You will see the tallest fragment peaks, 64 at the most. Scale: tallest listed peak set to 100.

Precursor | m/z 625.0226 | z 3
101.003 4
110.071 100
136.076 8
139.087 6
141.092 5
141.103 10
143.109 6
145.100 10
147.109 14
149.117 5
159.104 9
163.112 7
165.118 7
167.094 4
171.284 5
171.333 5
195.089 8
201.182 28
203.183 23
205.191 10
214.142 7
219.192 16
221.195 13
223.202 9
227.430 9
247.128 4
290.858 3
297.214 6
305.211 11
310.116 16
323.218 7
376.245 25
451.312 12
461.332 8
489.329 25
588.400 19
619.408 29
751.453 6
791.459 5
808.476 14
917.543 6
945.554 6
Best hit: [iTRAQ8plex]-ALVYGHHGDPAK[iTRAQ8plex], probability 0.99
Modifications: an iTRAQ 8-plex tag on the N-terminus and an iTRAQ 8-plex tag on K12
Elemental formula: C71[13C]14H133N23[15N]2O22
Monoisotopic mass: 1872.0467 Da
Precursor mass error: -0.4 ppm
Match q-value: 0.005
Residues whose order the peaks leave open: G8-D9, P10-A11
Peak annotations: 110.071 = imm. H | 136.076 = imm. Y | 305.211 = cleaved tag | 376.245 = b1 | 451.312 = y1 | 461.332 = a2 | 489.329 = b2 | 588.400 = b3 | 619.408 = y3 | 751.453 = b4 | 791.459 = y5 | 808.476 = b5 | 917.543 = a6 | 945.554 = b6

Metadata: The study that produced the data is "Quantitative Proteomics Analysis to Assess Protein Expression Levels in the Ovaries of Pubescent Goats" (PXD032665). Sample organism: Capra hircus. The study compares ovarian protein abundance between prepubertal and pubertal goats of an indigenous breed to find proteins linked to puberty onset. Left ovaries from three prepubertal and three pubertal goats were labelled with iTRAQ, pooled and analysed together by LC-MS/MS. Recorded for this sample: strain: Anhui white goat; material: ovary; itraq mix: prepubertal and pubertal ovaries. Peptides were generated by digestion with trypsin. Tandem mass spectra were obtained on Q Exactive HF.